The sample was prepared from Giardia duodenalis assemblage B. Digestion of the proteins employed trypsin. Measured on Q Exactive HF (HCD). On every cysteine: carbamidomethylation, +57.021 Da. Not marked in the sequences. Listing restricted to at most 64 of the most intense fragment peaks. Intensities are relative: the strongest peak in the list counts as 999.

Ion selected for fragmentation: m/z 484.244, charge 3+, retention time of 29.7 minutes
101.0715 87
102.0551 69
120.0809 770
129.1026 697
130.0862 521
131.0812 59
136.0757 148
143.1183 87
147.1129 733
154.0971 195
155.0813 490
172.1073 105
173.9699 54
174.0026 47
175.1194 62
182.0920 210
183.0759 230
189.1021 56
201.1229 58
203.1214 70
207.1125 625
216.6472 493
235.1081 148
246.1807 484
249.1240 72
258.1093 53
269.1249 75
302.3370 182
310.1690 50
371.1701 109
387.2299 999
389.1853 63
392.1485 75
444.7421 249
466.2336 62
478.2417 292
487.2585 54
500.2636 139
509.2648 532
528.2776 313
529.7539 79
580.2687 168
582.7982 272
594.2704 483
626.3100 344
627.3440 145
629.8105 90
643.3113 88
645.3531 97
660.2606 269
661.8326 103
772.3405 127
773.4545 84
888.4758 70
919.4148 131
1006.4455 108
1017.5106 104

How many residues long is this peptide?
Peptide length = 12 residues.

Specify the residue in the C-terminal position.
Lysine (K)

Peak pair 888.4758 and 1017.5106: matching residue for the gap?
The separation is 129.0348, consistent with glutamate (E) at residue mass 129.0426.

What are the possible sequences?
#1 QASFEDIREEVK (confidence 0.99)

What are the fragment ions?
387.2299 y6^2+ | 120.0809 imm(F) | 147.1129 y1 | 129.1026 y1-18 | 207.1125 internal-SF-28 | 509.2648 y8^2+ | 130.0862 y1-17 | 246.1807 y2 | 594.2704 b10-18^2+ | 626.3100 y10^2+ | 528.2776 internal-IREE | 478.2417 p-18^3+ | 582.7982 y9^2+ | 660.2606 b6-18 | 444.7421 y7^2+ | 183.0759 b2-17 | 182.0920 b2-18 | 235.1081 internal-SF | 500.2636 y8-18^2+ | 172.1073 a2 | 1017.5106 y8 | 661.8326 y11^2+ | 101.0715 a1 | 773.4545 y6 | 529.7539 b9-18^2+ | 269.1249 b3-18 | 888.4758 y7 | 102.0551 imm(E)

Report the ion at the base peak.
The identity of the m/z 387.2299 peak is y6^2+: the last 6 residues (IREEVK), charge 2+.

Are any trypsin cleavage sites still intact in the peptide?
1 found, after R8.